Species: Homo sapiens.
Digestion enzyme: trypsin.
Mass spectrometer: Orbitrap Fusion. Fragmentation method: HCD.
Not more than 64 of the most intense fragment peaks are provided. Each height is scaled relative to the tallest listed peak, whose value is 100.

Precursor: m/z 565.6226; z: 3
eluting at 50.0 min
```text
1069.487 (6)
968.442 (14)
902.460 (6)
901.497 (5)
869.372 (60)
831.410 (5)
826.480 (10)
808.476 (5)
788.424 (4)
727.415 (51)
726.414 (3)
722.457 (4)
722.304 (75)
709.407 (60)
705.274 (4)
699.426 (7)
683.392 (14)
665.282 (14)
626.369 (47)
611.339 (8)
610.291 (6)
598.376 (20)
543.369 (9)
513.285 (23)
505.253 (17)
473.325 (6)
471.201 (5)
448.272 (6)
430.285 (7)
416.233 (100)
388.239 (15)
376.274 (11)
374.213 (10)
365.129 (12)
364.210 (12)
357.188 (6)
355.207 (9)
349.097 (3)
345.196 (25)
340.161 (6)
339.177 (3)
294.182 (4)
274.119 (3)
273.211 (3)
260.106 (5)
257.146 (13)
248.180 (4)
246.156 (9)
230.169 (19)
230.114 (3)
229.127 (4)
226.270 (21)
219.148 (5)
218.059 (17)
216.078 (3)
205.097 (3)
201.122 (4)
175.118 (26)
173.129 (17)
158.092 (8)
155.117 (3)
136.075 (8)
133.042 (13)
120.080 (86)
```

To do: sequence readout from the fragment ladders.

For the precursor at m/z 565.6226 in charge state 3+, the neutral mass is 1693.846 Da.

y series, read from the C-terminus, starting from water plus a proton (19.018):
y1 175.118: +156.100 = R
y2 246.156: +71.038 = A
y3 374.213: +128.057 = Q
y4 505.253: +131.040 = M
y5 665.282: +160.029 = C(+57.02)
y6 722.304: +57.022 = G
y7 869.372: +147.068 = F
y8 968.442: +99.070 = V
y9 1069.487: +101.045 = T
The whole peptide (MH+) lies 625.37 above the last y ion, matching a gap that this step does not resolve

The b ions, taken from the N-terminus, build up from a proton (1.007):
b1 345.196: +344.189 = D with the terminal +229.16
b2 416.233: +71.037 = A
b3 513.285: +97.052 = P
b4 626.369: +113.084 = L/I
b5 727.415: +101.046 = T
b6 826.480: +99.065 = V

(tmt)-DAPITVFGC(cam)MQAR, calculated mass 1693.848 Da, is the peptide that was matched. Note that the steps do not separate L from I.

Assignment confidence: firm
Fragment annotation: 175.118: y(1) | 246.156: y(2) | 374.213: y(3) | 505.253: y(4) | 665.282: y(5) | 722.304: y(6) | 869.372: y(7) | 968.442: y(8) | 1069.487: y(9) | 345.196: b(1) | 416.233: b(2) | 513.285: b(3) | 626.369: b(4) | 727.415: b(5) | 826.480: b(6) | 158.092: y(1)-NH3 | 229.127: y(2)-NH3 | 357.188: y(3)-NH3 | 705.274: y(6)-NH3 | 709.407: b(5)-H2O | 808.476: b(6)-H2O | 388.239: a(2) | 598.376: a(4) | 173.129: internal TV-CO | 201.122: internal TV | 205.097: internal FG | 218.059: internal GC(cam) | 260.106: internal MQ | 349.097: internal GC(cam)M | 365.129: internal FGC(cam) | 120.080: immonium F | 133.042: immonium C(cam) | 230.169: cleaved tag